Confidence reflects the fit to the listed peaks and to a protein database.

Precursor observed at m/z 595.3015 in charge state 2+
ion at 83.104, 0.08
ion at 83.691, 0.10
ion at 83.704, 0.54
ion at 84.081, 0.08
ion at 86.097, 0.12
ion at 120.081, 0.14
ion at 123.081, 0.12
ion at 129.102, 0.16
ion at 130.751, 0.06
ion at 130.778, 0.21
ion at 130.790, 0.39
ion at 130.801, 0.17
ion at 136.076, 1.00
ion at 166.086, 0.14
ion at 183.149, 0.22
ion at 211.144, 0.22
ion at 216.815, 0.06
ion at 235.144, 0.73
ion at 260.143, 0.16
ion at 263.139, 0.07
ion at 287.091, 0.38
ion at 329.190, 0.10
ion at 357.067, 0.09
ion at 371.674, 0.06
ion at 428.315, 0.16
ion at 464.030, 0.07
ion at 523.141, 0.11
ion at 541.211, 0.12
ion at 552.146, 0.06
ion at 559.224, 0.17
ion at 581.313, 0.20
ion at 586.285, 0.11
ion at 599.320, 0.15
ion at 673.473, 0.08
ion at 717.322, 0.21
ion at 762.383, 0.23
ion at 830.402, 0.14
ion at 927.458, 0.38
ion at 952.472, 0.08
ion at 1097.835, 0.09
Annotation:
mz,ion
84.08,Imm-K-NH3
86.10,Imm-L/I
120.08,Imm-F
136.08,Imm-Y
166.09,y1
235.14,a2
263.14,b2
586.29,y4
599.32,internal PLMKE
717.32,y5
762.38,internal PLMKEY
830.40,y6
927.46,y7
Candidate sequences:
* VYPLMKEYF (99%)
Molecular formula: C59H84N10O14S
Intensity explained: 45%
Cleavages seen: 5 of 8
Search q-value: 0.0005
Taxon: Homo sapiens
Neutral mass: 1188.588 Da

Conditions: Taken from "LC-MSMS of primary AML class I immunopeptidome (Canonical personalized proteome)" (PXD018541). The sample was prepared from Homo sapiens. The sample: material: leukemic blasts; clinical group: acute myeloid leukemia; extract: MHC class I peptides. These are peptides measured without any protease digest. What were the spectra measured on? Q Exactive HF.